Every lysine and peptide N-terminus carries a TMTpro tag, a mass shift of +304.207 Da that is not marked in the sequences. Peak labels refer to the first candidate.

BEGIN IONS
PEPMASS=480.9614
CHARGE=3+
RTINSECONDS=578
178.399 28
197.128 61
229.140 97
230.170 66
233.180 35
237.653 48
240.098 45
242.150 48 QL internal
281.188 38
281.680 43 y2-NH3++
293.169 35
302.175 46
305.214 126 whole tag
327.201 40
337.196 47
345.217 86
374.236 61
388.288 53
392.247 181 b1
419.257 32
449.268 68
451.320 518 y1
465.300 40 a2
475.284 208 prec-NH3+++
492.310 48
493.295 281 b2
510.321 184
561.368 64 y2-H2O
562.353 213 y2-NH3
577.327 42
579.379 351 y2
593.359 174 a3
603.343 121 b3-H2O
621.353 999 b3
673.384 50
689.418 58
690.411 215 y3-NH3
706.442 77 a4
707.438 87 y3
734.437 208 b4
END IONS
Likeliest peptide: STQLQQK (prob. 99%)
Modifications: only the fixed ones
Formula: C50[13C]14H111N13[15N]4O19
Precursor error: +2.1 ppm
Bonds covered: 6 of 6
Species: Saccharomyces cerevisiae
Precursor neutral mass: 1439.862 Da
Order taken from the database: none

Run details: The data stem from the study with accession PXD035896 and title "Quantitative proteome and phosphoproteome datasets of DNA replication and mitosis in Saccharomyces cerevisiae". The analysed material came from Saccharomyces cerevisiae. Cells harvested by centrifugation, rinsed with 20% TCA, digested, TMT-labelled and multiplexed; proteome and phosphopeptide-enriched fractions analysed on Orbitrap Fusion Lumos and Orbitrap Eclipse. Conditions of this sample: strain: W303; material: cells; genotype: wild type; medium: YEPD (yeast extract, peptone, glucose); method: TMT isobaric labelling. The protease used was trypsin. Fragmentation by HCD.